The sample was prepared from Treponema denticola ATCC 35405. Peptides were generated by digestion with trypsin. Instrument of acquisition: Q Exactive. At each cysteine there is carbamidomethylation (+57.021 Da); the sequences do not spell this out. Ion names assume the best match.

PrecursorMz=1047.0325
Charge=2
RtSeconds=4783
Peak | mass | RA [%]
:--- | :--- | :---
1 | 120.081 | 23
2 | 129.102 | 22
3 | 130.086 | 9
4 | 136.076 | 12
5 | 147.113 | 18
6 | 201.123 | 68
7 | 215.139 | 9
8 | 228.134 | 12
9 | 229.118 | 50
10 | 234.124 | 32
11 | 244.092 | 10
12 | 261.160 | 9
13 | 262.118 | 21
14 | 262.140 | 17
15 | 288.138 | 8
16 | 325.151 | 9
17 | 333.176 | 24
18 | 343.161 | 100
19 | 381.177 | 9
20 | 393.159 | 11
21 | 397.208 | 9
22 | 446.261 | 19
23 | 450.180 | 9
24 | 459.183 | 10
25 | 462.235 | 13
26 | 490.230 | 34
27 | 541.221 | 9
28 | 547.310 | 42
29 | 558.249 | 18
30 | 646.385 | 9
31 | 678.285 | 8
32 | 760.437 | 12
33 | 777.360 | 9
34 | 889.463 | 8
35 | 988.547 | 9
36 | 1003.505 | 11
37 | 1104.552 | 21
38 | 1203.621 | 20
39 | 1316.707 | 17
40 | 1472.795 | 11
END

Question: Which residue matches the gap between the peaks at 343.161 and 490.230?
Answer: The interval measures 147.069 and matches phenylalanine (F), residue mass 147.068.

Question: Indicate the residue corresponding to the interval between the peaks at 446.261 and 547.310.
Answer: The gap equals 101.049 and corresponds to threonine (T), which has a residue mass of 101.048.

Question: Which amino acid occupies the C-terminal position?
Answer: Residue: lysine (K).

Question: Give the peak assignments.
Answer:
m/z 147.113: y1
m/z 262.140: y2
m/z 333.176: y3
m/z 446.261: y4
m/z 547.310: y5
m/z 889.463: y8
m/z 1003.505: y9
m/z 1104.552: y10
m/z 1203.621: y11
m/z 1316.707: y12
m/z 1472.795: y14
m/z 229.118: b2
m/z 343.161: b3
m/z 490.230: b4
m/z 678.285: b6
m/z 777.360: b7
m/z 129.102: y1-H2O
m/z 130.086: y1-NH3
m/z 325.151: b3-H2O
m/z 201.123: a2
m/z 462.235: a4
m/z 215.139: int. TL
m/z 228.134: int. IN
m/z 234.124: int. NF-CO
m/z 244.092: int. NE
m/z 262.118: int. NF
m/z 288.138: int. MGV
m/z 393.159: int. NFM
m/z 450.180: int. NFMG
m/z 459.183: int. TNEN
m/z 120.081: F immonium

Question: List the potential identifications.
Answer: DINFMGVIVTNENVTLADK
Conf.: 0.99

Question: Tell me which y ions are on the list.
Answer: y1, y2, y3, y4, y5, y8, y9, y10, y11, y12 and y14.